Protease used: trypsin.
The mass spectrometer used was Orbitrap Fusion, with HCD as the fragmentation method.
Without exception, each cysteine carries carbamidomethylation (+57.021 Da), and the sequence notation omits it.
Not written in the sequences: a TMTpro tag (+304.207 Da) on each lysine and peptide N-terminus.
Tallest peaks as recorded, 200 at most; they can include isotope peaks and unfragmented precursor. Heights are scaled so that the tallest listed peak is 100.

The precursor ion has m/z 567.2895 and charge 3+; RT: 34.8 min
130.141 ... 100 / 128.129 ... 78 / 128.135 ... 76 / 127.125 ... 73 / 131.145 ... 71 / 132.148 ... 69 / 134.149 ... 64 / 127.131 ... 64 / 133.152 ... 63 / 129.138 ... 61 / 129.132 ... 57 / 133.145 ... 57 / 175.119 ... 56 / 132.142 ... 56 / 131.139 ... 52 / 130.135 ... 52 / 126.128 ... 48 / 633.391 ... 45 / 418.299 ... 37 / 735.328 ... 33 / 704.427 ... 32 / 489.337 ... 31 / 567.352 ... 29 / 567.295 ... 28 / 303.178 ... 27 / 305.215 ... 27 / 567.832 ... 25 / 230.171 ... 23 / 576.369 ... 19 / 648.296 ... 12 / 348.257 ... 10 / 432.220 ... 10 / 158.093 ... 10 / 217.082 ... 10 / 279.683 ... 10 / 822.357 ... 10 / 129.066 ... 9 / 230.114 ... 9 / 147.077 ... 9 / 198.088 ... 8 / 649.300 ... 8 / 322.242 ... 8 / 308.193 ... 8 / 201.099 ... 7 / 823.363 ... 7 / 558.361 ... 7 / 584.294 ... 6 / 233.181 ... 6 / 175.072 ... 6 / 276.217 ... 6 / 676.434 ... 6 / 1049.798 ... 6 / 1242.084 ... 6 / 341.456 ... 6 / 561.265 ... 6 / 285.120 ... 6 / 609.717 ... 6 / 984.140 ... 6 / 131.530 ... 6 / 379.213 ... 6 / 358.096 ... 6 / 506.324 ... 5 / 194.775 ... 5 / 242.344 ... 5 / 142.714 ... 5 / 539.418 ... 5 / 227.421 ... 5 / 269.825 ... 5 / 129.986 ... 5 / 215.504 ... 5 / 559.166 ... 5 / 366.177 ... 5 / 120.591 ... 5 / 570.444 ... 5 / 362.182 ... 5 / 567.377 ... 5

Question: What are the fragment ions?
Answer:
175.12	y1
303.18	y2
432.22	y3
561.27	y4
648.30	y5
735.33	y6
822.36	y7
418.30	b1
489.34	b2
576.37	b3
633.39	b4
704.43	b5
158.09	y1-NH3
558.36	b3-H2O
676.43	a5
129.07	int. GA
147.08	int. SS-CO
175.07	int. SS
217.08	int. SE
305.22	cleaved tag
126.13	reporter ion
127.13	reporter ion
127.13	reporter ion
128.13	reporter ion
128.14	reporter ion
129.13	reporter ion
129.14	reporter ion
130.14	reporter ion
130.14	reporter ion
131.14	reporter ion
131.15	reporter ion
132.14	reporter ion
132.15	reporter ion
133.15	reporter ion
133.15	reporter ion
134.15	reporter ion
649.30	y5 iso1
823.36	y7 iso1

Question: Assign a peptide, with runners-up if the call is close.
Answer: LASGASSSSSEEQR (confidence 99%)

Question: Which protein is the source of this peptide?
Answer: non-specific serine/threonine protein kinase (Ttbk1, A0A8I5ZQS3), residues 1190 to 1203 (shared; other genes: 1).

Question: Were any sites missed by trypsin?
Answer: The peptide contains none.

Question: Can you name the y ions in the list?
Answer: y1, y2, y3, y4, y5, y6 and y7.